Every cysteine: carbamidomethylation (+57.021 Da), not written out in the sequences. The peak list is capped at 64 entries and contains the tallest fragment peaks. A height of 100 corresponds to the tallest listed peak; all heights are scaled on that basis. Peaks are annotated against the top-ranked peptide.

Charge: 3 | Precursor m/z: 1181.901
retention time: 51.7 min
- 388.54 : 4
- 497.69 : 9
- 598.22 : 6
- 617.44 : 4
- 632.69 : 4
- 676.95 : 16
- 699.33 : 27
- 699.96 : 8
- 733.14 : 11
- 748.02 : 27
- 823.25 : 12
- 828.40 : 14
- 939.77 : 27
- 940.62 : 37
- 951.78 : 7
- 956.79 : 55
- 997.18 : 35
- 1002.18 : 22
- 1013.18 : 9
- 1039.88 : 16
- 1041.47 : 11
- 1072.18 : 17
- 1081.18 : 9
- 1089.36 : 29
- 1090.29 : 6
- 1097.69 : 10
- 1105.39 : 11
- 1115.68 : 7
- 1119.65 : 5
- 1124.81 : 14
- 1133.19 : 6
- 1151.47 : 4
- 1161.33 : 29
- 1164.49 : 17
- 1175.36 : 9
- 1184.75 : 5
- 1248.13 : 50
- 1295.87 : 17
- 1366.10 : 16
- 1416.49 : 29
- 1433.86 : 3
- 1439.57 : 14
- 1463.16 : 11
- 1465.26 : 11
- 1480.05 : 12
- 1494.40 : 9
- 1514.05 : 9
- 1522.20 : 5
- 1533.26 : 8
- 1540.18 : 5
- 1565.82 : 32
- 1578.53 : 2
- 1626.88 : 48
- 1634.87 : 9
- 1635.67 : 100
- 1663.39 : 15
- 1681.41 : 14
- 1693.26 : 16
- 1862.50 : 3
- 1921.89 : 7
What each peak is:
  676.95 y6
  1366.10 y12
  1465.26 y13 +V
  733.14 y13++
  1522.20 y14 +G
  940.62 y17++ +QET
  1105.39 y20++ +ETV
  1039.88 b19++
  1089.36 b20++ +V
  1124.81 b21++ +A
  1248.13 b23++ +MD
  1433.86 b26++ +NEE
  1514.05 b27++ +C
  1578.53 b28++ +E
  1635.67 b29++ +I
  1862.50 y17-H2O
  951.78 b17-H2O++
  1002.18 b18-H2O++
  1115.68 b21-H2O++
  1295.87 b24-H2O++
  1663.39 b30++ or b15
Candidate: TLTTSEALFKELETVQETGVAMDNEECEIGAK (0.90)
Calculated monoisotopic mass: 3542.6644 Da
Explained intensity: 41%
Bond coverage: 11 of 31
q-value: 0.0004
Source protein: Glycerol operon regulatory protein (C8U37_12139, A0A2T5ICQ7)

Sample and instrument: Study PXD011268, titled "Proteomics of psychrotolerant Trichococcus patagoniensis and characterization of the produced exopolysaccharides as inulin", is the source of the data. Species: Trichococcus patagoniensis. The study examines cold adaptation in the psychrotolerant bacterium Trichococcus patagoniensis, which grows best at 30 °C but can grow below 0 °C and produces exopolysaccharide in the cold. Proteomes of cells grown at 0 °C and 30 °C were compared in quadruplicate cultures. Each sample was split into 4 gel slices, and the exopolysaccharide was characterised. Sample details: strain: DSM 18806T; material: cells; treatment: growth at 30 °C; extract: French press lysate, in-gel tryptic digest; fraction: gel slice c. Protease for the digest: trypsin. Fragmentation was carried out by CID, with LTQ Orbitrap as the instrument. MS2 resolution: low (0.5 m/z tolerance).